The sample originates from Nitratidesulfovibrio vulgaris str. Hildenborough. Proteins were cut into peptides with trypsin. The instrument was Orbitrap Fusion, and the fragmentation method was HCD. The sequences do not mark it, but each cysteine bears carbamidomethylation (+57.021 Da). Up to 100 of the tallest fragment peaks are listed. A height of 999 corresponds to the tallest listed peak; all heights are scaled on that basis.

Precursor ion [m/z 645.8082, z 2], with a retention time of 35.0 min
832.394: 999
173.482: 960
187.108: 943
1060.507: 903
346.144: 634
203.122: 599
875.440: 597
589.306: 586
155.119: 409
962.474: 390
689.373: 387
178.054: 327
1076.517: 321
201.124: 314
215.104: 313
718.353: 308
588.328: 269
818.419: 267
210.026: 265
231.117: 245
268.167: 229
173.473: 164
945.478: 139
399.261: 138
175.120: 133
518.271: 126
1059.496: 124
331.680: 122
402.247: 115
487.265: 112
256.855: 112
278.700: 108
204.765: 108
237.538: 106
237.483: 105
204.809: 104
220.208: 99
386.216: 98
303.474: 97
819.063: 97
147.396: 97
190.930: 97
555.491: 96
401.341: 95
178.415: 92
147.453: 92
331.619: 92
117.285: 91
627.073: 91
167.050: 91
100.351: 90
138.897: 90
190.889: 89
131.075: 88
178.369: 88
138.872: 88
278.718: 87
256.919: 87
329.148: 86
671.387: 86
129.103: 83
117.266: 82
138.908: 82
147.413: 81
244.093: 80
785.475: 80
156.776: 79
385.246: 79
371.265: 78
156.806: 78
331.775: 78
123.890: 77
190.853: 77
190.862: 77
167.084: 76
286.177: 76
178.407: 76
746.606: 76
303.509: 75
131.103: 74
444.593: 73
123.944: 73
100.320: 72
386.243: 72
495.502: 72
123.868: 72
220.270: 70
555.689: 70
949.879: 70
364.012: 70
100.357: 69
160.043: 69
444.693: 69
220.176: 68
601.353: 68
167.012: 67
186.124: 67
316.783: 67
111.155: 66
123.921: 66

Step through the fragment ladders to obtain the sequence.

The 2+ precursor ion, m/z 645.8082, has neutral mass 1289.602 Da.

Reading from the C-terminal end, the y series starts at water plus a proton (19.018):
y1 175.120: +156.102 = R
y3 402.247: +227.127 = a gap that fits A + R, or L/I + N, or Q + V (order open)
y4 588.328: +186.081 = W
y5 689.373: +101.045 = T
y6 818.419: +129.046 = E
y7 875.440: +57.021 = G
y8 962.474: +87.034 = S
y9 1076.517: +114.043 = N
Spacing between the final y ion and MH+: 214.09 = a gap that fits D + V (order open)

Stepping through the b ions from the N-terminus, beginning from a proton (1.007):
b2 215.104: +214.097 = a gap that fits D + V (order open)
b3 329.148: +114.044 = N

What the steps support is <214.097>NSGETW<227.127>R; they leave the rest open.

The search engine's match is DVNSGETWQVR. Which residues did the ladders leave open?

The gap of 214.097 is DV, calculated 214.095.
The gap of 227.127 is QV, calculated 227.127.
The whole peptide comes to 1289.600 Da, against 1289.602 measured.

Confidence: very high, 99%
Ions assigned: y1 = 175.12; a2 = 187.11; b2 = 215.10; b3 = 329.15; y3 = 402.25; y4 = 588.33; y5 = 689.37; y6 = 818.42; y7 = 875.44; y8 = 962.47; y9-17 = 1059.50; y9 = 1076.52